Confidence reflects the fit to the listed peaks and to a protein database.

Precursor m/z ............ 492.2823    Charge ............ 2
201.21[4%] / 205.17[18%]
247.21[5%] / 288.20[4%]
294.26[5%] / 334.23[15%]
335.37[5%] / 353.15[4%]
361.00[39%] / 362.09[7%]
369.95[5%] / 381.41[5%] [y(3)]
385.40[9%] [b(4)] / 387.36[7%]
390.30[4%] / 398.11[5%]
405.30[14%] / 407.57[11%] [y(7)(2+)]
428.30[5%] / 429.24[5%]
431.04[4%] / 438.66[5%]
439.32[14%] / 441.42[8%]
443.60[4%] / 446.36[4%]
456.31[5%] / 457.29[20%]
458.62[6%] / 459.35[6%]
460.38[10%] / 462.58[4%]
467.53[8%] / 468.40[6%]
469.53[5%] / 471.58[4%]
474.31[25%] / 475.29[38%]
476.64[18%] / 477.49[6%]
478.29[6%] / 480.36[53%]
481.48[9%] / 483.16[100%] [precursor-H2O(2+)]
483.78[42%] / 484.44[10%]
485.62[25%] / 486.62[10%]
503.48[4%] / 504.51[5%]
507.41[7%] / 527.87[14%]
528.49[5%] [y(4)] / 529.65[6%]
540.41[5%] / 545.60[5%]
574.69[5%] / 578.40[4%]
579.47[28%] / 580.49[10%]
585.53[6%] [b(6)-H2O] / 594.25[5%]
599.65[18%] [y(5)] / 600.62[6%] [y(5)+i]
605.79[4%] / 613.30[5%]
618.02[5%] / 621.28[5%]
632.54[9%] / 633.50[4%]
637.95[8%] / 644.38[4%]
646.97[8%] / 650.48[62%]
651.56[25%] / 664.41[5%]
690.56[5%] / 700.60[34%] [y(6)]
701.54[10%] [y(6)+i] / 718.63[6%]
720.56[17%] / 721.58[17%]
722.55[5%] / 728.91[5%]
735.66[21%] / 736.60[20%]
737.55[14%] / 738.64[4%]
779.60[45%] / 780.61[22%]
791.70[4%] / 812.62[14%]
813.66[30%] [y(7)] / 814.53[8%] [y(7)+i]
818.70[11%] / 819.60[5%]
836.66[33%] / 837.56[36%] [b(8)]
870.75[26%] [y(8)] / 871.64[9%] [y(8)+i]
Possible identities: {"IGLTAFFSK": "98%"}
Mods: none
Molecular formula: C48H74N10O12
Precursor mass error: +1.3 ppm
Explained intensity: 24%
Backbone bonds with an ion: 7 of 8
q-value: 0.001
Observed mass: 982.550 Da

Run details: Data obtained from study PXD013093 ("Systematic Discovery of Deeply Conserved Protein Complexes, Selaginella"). The sample derives from Selaginella moellendorffii. Sample details: run type: fraction series; material: green tissue; extract: native protein extract, size exclusion chromatography; fraction: SEC fraction 05. Digested with trypsin. Instrument for these spectra: Orbitrap Fusion Lumos. Fragment tolerance: 0.5 m/z.